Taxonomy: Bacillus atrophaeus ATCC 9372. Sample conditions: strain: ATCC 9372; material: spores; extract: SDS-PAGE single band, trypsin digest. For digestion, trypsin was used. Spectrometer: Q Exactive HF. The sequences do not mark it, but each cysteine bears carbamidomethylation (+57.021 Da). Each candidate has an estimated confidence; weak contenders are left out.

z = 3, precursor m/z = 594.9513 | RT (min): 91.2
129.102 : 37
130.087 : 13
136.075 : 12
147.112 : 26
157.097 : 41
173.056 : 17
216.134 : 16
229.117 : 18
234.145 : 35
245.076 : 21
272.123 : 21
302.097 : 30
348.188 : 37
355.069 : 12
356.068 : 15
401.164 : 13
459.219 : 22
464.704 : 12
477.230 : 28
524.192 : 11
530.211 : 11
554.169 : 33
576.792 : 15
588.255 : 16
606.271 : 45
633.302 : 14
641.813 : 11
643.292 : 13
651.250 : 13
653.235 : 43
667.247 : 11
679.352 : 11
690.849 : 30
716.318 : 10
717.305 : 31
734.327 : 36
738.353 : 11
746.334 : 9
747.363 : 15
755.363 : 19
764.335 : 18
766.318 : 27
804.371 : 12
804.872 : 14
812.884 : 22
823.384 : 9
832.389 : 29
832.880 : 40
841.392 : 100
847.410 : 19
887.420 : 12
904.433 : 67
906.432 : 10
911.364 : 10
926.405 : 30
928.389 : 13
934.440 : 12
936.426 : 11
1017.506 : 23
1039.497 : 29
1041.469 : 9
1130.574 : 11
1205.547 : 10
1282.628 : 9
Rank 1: VGDEVEIIGLQEENSK and an aluminium ion in place of three protons (+23.958 Da), position not fixed by the fragments
Probability: 90%
Taxon: Bacillus atrophaeus
Assigned peaks: a2 129.10, y1-NH3 130.09, y1 147.11, b2 157.10, internal-GD 173.06, y2-H2O 216.13, internal-EV 229.12, y2 234.15, internal-DE 245.08, b3 272.12, internal-GDE 302.10, y3 348.19, b4 401.16, y4-H2O 459.22, y4 477.23, y5-H2O 588.26, y5 606.27, y11-H2O^2+ 633.30, b6 653.24, y6-H2O 716.32, y6-NH3 717.31, y6 734.33, y13-H2O^2+ 747.36, b7 766.32, y14-H2O^2+ 804.87, y7 847.41, y8-NH3 887.42, y8 904.43, b9 936.43, y9 1017.51